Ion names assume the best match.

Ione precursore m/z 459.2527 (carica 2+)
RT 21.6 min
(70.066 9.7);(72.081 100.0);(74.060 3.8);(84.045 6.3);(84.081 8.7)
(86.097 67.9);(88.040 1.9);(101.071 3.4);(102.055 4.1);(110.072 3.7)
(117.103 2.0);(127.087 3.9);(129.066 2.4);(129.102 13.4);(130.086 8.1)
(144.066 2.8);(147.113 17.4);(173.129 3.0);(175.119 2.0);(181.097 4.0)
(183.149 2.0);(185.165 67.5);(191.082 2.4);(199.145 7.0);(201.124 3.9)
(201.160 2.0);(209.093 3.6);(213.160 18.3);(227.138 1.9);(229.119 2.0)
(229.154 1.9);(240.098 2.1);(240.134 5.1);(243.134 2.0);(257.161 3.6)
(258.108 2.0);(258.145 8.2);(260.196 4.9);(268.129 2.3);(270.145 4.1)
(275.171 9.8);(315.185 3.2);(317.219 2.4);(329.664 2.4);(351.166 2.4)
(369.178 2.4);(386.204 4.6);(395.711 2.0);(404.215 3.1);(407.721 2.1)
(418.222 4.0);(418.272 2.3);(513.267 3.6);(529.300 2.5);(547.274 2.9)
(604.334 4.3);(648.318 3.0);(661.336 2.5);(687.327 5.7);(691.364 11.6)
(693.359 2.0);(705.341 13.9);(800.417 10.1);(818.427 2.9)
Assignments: y1 (147.113), y7 (705.341), y8 (818.427), b2 (213.160), y1-H2O (129.102), y1-NH3 (130.086), y7-H2O (687.327), y8-H2O (800.417), a2 (185.165), int LS-CO (173.129), int LS (201.124), immonium P (70.066), immonium V (72.081), immonium E-H2O (84.045), immonium K-NH3 (84.081), immonium L/I (86.097), immonium E (102.055)
Suggested sequence: VLSEPSASK (confidence 0.60); or another sequence or form (confidence 0.40)

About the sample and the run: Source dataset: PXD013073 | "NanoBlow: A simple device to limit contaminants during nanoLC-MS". The sample material stems from Mus musculus. The sample: material: brain tryptic digest; dose: 100 ng peptide injected. Proteins were proteolysed with trypsin. Acquisition: HCD on Q Exactive.